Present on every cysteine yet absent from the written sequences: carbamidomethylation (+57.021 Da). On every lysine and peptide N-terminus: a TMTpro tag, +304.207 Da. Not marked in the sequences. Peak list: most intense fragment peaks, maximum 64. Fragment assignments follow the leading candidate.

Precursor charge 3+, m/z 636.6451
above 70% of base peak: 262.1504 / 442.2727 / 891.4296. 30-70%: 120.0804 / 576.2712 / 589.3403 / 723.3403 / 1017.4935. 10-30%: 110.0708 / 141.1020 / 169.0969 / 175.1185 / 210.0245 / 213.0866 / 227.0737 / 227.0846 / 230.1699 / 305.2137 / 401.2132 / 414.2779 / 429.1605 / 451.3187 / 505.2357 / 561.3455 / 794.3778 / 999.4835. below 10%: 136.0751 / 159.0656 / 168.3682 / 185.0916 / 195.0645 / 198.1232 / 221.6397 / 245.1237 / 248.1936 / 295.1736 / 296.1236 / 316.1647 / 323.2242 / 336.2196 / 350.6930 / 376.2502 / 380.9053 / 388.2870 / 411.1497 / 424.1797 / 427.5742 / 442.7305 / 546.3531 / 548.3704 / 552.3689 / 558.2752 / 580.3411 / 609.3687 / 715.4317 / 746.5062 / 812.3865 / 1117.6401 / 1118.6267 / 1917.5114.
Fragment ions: y1 +R 175.1185 | y2 +S 262.1504 | y5 +GAD 505.2357 | y6 +A 576.2712 | y7 +F 723.3403 | y8 +A 794.3778 | y9 +P 891.4296 | b1 +H 442.2727 | b1++ 221.6397 | b2 +F 589.3403 | b2++ 295.1736 | b4++ +PD 401.2132 | b6 +TD 1017.4935 | y2-NH3 245.1237 | b5-H2O++ 442.7305 | b6-H2O 999.4835 | a1 414.2779 | a2 561.3455 | int PA-CO 141.1020 | int PA 169.0969 | int PD-CO 185.0916 | int PD 213.0866 | int PAF 316.1647 | int PDTD 429.1605 | Imm-H 110.0708 | Imm-F 120.0804 | tag ion 305.2137
Best candidate: HFPDTDPAFAGADSR
Probability: 99%
PTMs: only the fixed ones; Calculated monoisotopic mass: 1906.9134 Da; Error: +0.0 ppm; Intensity explained: 81%; Residues whose order the peaks leave open: P3-D4, T5-D6, G11-D13

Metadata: The digest was prepared with trypsin. MS/MS acquired on Orbitrap Exploris 480. The software merged each recognised isotope cluster into one peak at charge 1.